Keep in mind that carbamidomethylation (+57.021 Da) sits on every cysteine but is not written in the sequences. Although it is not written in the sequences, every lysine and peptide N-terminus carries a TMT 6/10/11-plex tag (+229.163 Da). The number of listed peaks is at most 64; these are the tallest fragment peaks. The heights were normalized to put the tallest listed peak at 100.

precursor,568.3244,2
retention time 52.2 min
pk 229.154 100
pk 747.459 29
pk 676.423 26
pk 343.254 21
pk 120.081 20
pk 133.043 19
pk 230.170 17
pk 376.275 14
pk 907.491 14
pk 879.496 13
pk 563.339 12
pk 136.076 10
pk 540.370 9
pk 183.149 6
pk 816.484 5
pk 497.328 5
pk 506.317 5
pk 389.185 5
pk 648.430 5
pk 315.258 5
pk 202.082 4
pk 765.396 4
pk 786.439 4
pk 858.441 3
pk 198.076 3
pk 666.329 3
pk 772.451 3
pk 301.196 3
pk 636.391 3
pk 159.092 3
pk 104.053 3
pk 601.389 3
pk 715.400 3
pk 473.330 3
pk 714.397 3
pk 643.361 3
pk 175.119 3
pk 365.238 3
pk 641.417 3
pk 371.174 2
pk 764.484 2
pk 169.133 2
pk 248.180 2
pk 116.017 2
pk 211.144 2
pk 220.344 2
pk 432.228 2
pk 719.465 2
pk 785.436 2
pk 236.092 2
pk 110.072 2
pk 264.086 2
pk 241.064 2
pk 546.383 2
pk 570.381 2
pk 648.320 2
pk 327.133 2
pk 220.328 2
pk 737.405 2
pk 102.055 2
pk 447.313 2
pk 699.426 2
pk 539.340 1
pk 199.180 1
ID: LYGLACPL (prob. 0.99)
Error: +2.9 ppm
Share of listed intensity explained: 65%
Bonds covered: 6 of 7
Neutral mass: 1134.634 Da
Peptide ends: one end was not made by the enzyme
Stretches of unproven order: P7-L8
Labelled peaks: 229.15 y_2 +PL, 389.19 y_3 +C, 343.25 b_1 +L, 506.32 b_2 +Y, 563.34 b_3 +G, 676.42 b_4 +L, 747.46 b_5 +A, 907.49 b_6 +C, 211.14 y_2-H2O, 371.17 y_3-H2O, 315.26 a_1, 648.43 a_4, 719.47 a_5, 879.50 a_6, 133.04 imm. C(cam), 136.08 imm. Y, 230.17 whole tag

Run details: The sample originates from Oceanidesulfovibrio marinus. Sample details: run type: fraction series; strain: CS1; material: cells. The proteins were cleaved with trypsin. Fragmentation: HCD; instrument: Q Exactive Plus.